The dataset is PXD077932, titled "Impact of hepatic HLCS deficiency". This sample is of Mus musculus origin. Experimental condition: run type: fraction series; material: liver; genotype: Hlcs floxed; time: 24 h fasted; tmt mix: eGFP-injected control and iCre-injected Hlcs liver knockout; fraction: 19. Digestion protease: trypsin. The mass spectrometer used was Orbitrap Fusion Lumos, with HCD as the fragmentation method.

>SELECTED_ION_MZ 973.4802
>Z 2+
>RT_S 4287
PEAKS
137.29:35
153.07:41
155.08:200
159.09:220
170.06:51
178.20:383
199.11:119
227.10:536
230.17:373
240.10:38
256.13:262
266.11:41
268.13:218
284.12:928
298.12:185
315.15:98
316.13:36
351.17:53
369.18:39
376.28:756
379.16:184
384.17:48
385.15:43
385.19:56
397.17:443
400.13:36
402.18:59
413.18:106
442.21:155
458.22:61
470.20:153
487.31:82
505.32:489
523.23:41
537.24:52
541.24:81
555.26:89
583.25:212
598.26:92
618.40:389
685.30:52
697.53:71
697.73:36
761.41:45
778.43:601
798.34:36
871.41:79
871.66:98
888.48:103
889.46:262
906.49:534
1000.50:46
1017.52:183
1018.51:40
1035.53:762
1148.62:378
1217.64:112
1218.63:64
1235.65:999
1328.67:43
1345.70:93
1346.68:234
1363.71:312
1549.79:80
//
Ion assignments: 376.28 is y1 +K(+229.16) | 505.32 is y2 +E | 618.40 is y3 +L | 778.43 is y4 +C(+57.02) | 906.49 is y5 +Q | 1035.53 is y6 +E | 1148.62 is y7 +L | 1235.65 is y8 +S | 1363.71 is y9 +Q | 1549.79 is y10 +W | 268.13 is b3 +(+42.01)-AGP | 397.17 is b4 +E | 583.25 is b5 +W | 798.34 is b7 +QS | 487.31 is y2-H2O | 761.41 is y4-NH3 | 888.48 is y5-H2O | 889.46 is y5-NH3 | 1017.52 is y6-H2O | 1018.51 is y6-NH3 | 1217.64 is y8-H2O | 1218.63 is y8-NH3 | 1345.70 is y9-H2O | 1346.68 is y9-NH3 | 153.07 is b2-H2O | 379.16 is b4-H2O | 369.18 is a4 | 555.26 is a5 | 155.08 is internal GP | 199.11 is internal PE-CO | 227.10 is internal PE | 266.11 is internal GPE-H2O | 284.12 is internal GPE | 298.12 is internal EW-H2O | 315.15 is internal WQ | 316.13 is internal EW | 384.17 is internal WQS-H2O | 402.18 is internal WQS | 413.18 is internal PEW | 458.22 is internal QSLE | 470.20 is internal GPEW | 541.24 is internal PEWQ | 159.09 is imm. W | 230.17 is whole tag
ID: (+42.01)-AGPEWQSLEQC(+57.02)LEK(+229.16) (prob. 0.99)
Modified residues: acetylation on the N-terminus, carbamidomethylation on C11 and a TMT 6/10/11-plex tag on K14 | Chemical formula: C82[13C]4H133N20[15N]O28S | Mass error: +0.2 ppm | Intensity explained: 86% | Backbone bonds with an ion: 11 of 13 | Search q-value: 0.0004 | Organism: Mus musculus | Precursor neutral mass: 1944.946 Da | Residues whose order the peaks leave open: A1-P3